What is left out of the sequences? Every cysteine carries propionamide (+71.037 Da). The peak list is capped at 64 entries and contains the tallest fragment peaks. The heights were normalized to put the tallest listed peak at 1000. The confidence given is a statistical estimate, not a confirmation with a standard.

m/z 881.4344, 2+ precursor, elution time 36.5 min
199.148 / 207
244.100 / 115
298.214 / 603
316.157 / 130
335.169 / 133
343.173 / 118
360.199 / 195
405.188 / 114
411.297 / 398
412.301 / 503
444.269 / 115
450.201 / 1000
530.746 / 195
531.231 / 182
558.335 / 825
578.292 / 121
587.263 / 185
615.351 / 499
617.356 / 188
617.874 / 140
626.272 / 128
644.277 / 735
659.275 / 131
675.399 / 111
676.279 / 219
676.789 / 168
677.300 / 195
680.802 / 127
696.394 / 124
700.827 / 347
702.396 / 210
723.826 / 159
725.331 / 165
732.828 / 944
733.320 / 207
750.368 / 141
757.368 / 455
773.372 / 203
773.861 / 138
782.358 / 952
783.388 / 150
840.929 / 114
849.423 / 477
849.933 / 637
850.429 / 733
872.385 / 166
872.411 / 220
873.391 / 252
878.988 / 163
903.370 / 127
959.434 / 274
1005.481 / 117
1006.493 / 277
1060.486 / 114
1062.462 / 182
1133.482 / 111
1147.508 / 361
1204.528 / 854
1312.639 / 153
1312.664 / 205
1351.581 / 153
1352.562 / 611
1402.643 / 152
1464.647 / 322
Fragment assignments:
* 450.201 = y3
* 587.263 = y4
* 644.277 = y5
* 757.368 = y6
* 872.385 = y7
* 959.434 = y8
* 1060.486 = y9
* 530.746 = y9^2+
* 1147.508 = y10
* 1204.528 = y11
* 1351.581 = y12
* 676.279 = y12^2+
* 1464.647 = y13
* 732.828 = y13^2+
* 782.358 = y14^2+
* 298.214 = b3
* 411.297 = b4
* 558.335 = b5
* 615.351 = b6
* 702.396 = b7
* 1005.481 = b10
* 1312.664 = b13
* 626.272 = y5-H2O
* 700.827 = y13-CH4SO^2+
* 723.826 = y13-H2O^2+
* 750.368 = y14-CH4SO^2+
* 773.861 = y14-NH3^2+
* 872.411 = p-H2O^2+
* 360.199 = int VLM[+15.9949]
Matches:
1. VVVLM[+15.9949]GSTSDLGHCEK	high
Elemental formula: C73H124N20O26S2
Theoretical neutral mass: 1760.8437 Da
Mass error: +6.0 ppm
Matched intensity: 59%
Protein match: Bifunctional phosphoribosylaminoimidazole carboxylase/phosphoribosylaminoimidazole succinocarboxamide synthetase (PAICS, P22234)
Residues: 268-283
Organism: Homo sapiens
Neutral mass: 1760.854 Da

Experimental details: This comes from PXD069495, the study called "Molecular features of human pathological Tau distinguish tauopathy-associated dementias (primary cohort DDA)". The sample was sourced from Homo sapiens. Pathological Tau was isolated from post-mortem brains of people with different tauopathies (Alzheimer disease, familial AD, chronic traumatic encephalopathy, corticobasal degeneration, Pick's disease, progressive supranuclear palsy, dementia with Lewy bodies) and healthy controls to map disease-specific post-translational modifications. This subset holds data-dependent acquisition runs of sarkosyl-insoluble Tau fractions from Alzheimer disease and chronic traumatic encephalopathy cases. Peptides were produced with trypsin as the protease. The mass spectrometer was timsTOF Pro.